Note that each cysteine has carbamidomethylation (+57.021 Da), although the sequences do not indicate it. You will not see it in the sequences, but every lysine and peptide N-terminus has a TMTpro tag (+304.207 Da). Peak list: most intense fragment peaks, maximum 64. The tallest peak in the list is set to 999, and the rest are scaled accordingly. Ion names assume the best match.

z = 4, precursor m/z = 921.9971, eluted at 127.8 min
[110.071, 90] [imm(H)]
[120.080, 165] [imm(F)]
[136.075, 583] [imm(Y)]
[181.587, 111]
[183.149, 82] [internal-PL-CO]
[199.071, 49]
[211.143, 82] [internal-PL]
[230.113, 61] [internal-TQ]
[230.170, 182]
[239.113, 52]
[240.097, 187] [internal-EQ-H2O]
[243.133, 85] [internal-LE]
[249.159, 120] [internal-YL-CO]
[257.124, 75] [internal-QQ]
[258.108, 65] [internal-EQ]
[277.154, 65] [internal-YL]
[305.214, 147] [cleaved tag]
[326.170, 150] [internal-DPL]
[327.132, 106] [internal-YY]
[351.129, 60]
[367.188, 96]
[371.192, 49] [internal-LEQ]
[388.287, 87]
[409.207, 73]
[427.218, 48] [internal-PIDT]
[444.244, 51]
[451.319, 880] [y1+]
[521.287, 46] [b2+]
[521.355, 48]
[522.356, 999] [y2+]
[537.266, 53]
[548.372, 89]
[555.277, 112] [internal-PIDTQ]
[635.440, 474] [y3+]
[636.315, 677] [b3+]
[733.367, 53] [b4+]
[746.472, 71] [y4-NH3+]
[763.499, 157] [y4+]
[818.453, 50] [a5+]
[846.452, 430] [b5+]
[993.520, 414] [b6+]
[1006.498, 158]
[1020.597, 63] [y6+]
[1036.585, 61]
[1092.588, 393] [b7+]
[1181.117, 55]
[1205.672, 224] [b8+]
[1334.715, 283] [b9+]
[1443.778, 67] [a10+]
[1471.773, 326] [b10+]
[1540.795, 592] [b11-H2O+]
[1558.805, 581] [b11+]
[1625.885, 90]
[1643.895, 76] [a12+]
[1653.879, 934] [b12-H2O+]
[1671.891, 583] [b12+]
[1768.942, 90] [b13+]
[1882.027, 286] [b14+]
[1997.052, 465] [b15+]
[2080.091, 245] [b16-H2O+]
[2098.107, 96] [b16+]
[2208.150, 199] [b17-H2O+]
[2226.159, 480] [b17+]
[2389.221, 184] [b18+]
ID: SEDPLFVLEHSLPIDTQYYLEQQLAK (99%)
Modifications: only the fixed ones
Molecular formula: C157[13C]14H264N34[15N]4O51
Precursor mass error: +0.2 ppm
Share of listed intensity explained: 91%
Neutral mass: 3683.959 Da
Residues the ladder does not order: S1-E2, Y19-L20, E21-Q22

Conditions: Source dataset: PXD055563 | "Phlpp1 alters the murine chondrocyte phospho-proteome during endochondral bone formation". In terms of species, the sample is from Mus musculus. Experimental condition: material: chondrocytes; extract: total protein (unenriched); fraction: 03. Proteolytic enzyme: trypsin. Spectra from Orbitrap Fusion Lumos.